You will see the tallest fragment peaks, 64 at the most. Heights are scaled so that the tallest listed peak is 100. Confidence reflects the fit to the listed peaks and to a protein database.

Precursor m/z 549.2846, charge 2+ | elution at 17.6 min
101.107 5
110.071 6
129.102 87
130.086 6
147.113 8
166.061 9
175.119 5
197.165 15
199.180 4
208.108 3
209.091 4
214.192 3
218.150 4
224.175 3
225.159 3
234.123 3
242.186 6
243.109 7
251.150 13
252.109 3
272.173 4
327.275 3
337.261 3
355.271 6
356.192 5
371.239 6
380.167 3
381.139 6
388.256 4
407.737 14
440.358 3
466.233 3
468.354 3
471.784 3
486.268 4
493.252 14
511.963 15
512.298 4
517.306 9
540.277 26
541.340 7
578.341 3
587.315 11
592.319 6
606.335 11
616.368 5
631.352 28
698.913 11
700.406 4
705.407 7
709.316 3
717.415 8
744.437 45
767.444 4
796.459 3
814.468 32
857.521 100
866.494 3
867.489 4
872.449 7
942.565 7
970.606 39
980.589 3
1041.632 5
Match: QPGDITDVPR 0.90
Modifications: none
Backbone bonds with an ion: 7 of 9
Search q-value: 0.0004
Source protein: TonB-dependent receptor plug (Celly_0671, F0RBA3)
Protein positions: 942-951
Taxon: Cellulophaga lytica
Order taken from the database: Q1-P2, G3-D4
Peak identities: 175.119 -> y1, 208.108 -> b2-H2O, 209.091 -> b2-NH3, 272.173 -> y2, 371.239 -> y3, 381.139 -> b4-NH3, 486.268 -> y4, 540.277 -> parent-H2O++, 587.315 -> y5, 700.406 -> y6, 709.316 -> b7-H2O, 872.449 -> y8
Probably co-isolated: IHNQIVKPTVEGLAK (3+, m/z 549.66): 147.113 -> y1, 218.150 -> y2, 251.150 -> b2, 388.256 -> y4, 493.252 -> b4, 606.335 -> b5, 616.368 -> y6, 705.407 -> b6, 717.415 -> y7, 814.468 -> y8, 942.565 -> y9, 1041.632 -> y10

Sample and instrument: The study's record names Cellulophaga lytica and Pseudosulfitobacter pseudonitzschiae. Recorded for this sample: material: cells from agar colonies; medium: RMAR agar (1.2% agar). Digestion of the proteins employed trypsin. Instrument = Orbitrap Exploris 480; fragmentation = HCD.